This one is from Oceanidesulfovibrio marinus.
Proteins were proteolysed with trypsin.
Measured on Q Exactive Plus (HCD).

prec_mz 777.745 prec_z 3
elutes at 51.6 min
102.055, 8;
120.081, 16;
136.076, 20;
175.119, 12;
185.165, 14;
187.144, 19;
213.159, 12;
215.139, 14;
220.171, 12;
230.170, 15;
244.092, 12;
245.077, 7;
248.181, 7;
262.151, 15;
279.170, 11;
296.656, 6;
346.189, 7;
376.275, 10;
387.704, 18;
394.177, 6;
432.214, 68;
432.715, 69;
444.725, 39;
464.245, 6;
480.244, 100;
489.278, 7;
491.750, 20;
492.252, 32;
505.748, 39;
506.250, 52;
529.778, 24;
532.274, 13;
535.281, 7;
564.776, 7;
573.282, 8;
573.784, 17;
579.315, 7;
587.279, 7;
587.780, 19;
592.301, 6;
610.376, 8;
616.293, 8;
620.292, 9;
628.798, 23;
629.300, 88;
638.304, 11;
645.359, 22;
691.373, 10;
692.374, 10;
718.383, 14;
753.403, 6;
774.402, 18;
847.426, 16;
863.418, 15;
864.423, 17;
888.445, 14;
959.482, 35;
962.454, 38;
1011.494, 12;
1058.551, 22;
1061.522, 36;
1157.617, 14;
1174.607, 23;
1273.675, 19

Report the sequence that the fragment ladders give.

The precursor sits at m/z 777.745 with charge 3+, so the neutral mass is 2330.213 Da.

y ions read from the C-terminal end; the starting point is water plus a proton (19.018):
y1 175.119: +156.101 = R
y2 262.151: +87.032 = S
y4 489.278: +227.127 = possibly A + R, or L/I + N, or Q + V (order not shown)
y6 718.383: +229.105 = possibly Q + T (order not shown)
y7 847.426: +129.043 = E
y8 962.454: +115.028 = D
y9 1061.522: +99.068 = V
y10 1174.607: +113.085 = L/I
y11 1273.675: +99.068 = V
From the last y ion to the whole peptide (MH+): 1057.55 = residues left unassigned

The b series is read from the N-terminus and starts from a proton (1.007):
b ion 532.274: +531.267 = residues left unassigned
b ion 645.359: +113.085 = L/I
b ion 774.402: +129.043 = E
b ion 888.445: +114.043 = N
b ion 959.482: +71.037 = A
b ion 1058.551: +99.069 = V
b ion 1157.617: +99.066 = V

From these steps alone: [531.267 Da]LENAVVLVDE[229.105 Da][227.127 Da]SR. Leu and Ile weigh the same, so both are written L.

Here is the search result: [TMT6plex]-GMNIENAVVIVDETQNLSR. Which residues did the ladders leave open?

[TMT6plex]-GMN accounts for the 531.267 gap (calc. 531.268).
TQ accounts for the 229.105 gap (calc. 229.106).
NL accounts for the 227.127 gap (calc. 227.127).
Whole peptide: calculated 2330.210 Da, measured 2330.213.

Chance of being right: 99%
Fragment ions:
* 102.055 = immonium E
* 175.119 = y_1+
* 230.170 = intact tag
* 262.151 = y_2+
* 489.278 = y_4+
* 532.274 = b_3+
* 645.359 = b_4+
* 718.383 = y_6+
* 774.402 = b_5+
* 847.426 = y_7+
* 888.445 = b_6+
* 959.482 = b_7+
* 962.454 = y_8+
* 1058.551 = b_8+
* 1061.522 = y_9+
* 1157.617 = b_9+
* 1174.607 = y_10+
* 1273.675 = y_11+